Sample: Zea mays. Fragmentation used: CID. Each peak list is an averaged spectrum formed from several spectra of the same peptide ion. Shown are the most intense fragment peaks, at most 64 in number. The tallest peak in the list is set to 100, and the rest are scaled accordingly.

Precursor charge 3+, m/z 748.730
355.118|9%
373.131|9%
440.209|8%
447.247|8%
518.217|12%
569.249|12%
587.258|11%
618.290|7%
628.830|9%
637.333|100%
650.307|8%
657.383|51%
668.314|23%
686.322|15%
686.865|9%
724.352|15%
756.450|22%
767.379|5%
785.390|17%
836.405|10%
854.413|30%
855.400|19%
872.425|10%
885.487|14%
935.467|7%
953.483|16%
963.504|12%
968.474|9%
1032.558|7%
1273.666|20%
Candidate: EENITVVSVPGSFEVPITAQK
ID confidence: 99%
PTMs: none | Formula: C100H162N24O34 | Intensity explained: 83% | Cleavages seen: 11 of 20
Ion assignments:
355.118|9% <b3-18>
373.131|9% <b3>
440.209|8% <none>
447.247|8% <y4>
518.217|12% <int. PGSFE>
569.249|12% <b5-18>
587.258|11% <b5>
618.290|7% <none>
628.830|9% <none>
637.333|100% <y12^2>
650.307|8% <none>
657.383|51% <y6>
668.314|23% <b6-18>
686.322|15% <b6>
686.865|9% <y13^2>
724.352|15% <none>
756.450|22% <y7>
767.379|5% <b7-18>
785.390|17% <b7>
836.405|10% <none>
854.413|30% <b8-18>
855.400|19% <b8-17>
872.425|10% <b8>
885.487|14% <y8>
935.467|7% <none>
953.483|16% <b9-18>
963.504|12% <none>
968.474|9% <none>
1032.558|7% <y9>
1273.666|20% <y12>